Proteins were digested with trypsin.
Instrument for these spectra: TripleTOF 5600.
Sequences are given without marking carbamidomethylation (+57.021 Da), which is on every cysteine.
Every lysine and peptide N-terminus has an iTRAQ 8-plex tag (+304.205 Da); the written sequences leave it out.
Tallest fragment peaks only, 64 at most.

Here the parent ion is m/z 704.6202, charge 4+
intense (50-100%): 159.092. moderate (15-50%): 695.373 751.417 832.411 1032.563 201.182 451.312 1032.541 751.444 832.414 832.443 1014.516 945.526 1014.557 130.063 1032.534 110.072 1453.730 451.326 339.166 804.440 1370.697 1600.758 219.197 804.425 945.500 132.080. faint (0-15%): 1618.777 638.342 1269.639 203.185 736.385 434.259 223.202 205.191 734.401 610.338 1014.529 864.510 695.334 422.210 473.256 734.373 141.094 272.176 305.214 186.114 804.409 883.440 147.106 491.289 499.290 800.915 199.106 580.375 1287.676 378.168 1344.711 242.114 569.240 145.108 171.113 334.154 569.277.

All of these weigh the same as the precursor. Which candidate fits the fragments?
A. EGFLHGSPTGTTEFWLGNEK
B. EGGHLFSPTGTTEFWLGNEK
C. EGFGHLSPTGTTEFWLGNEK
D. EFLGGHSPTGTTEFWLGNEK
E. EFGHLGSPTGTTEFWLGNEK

Answer: C, EGFGHLSPTGTTEFWLGNEK.

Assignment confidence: 99%
Annotated peaks:
y1+ 451.312
y4+ 751.417
y5+ 864.510
b1+ 434.259
b3+ 638.342
b4+ 695.373
b5+ 832.414
b6+ 945.500
b6++ 473.256
b7+ 1032.541
b10+ 1287.676
b13+ 1618.777
b14++ 883.440
y4-NH3+ 734.401
y6-H2O+ 1032.563
b7-H2O+ 1014.529
b10-H2O+ 1269.639
b11-H2O+ 1370.697
b12-H2O++ 736.385
b13-H2O++ 800.915
a5+ 804.425
internal LG 171.113
internal PT 199.106
internal FW 334.154
imm. H 110.072
imm. W 159.092
intact tag 305.214